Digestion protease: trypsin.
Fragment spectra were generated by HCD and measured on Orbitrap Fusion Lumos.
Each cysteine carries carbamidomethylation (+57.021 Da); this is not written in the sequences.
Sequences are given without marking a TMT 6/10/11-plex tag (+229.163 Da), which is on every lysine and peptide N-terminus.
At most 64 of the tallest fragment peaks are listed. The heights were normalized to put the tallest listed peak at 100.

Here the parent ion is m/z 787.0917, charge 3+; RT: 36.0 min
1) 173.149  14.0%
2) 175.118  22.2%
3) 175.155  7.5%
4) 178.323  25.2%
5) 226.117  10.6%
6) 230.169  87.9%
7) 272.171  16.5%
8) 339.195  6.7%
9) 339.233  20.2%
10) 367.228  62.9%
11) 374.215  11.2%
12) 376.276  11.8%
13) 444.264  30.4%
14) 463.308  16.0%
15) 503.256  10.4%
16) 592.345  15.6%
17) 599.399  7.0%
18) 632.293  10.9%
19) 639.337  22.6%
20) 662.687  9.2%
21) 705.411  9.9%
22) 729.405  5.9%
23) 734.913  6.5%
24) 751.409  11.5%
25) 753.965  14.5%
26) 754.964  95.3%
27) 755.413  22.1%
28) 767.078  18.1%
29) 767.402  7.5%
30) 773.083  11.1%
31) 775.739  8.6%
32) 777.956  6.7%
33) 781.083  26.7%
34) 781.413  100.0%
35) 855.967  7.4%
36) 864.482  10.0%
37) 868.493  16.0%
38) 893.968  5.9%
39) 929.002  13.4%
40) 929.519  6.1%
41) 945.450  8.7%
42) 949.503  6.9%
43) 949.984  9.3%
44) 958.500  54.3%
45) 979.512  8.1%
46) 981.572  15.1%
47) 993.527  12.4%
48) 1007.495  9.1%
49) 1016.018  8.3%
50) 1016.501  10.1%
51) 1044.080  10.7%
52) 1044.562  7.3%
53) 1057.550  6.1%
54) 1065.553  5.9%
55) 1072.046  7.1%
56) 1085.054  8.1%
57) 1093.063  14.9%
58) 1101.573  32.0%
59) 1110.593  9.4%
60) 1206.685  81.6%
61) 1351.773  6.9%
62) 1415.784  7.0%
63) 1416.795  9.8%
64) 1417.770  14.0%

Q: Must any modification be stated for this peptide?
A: No modification to report.

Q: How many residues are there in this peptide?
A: It contains 16 residues.

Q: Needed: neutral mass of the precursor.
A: Subtract 1.00728 from the m/z and multiply the result by 3: 2358.253 Da.

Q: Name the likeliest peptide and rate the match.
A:
1) VDEREKQAALEEEQAR (99%)

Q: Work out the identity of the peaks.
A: y1 at 175.118, intact tag at 230.169, y3 at 374.215, b2 at 444.264, y4 at 503.256, y5 at 632.293, y14+++ at 639.337, b4 at 729.405, b9-NH3++ at 734.913, y11++ at 751.409, p-H2O+++ at 781.083, p-NH3+++ at 781.413, b11-NH3++ at 855.967, b11++ at 864.482, y13++ at 893.968, b12++ at 929.002, y8 at 945.450, y14-H2O++ at 949.503, y14-NH3++ at 949.984, y14++ at 958.500, b13++ at 993.527, y15-NH3++ at 1007.495, y15++ at 1016.018, y9 at 1016.501, b14++ at 1057.550, b15++ at 1093.063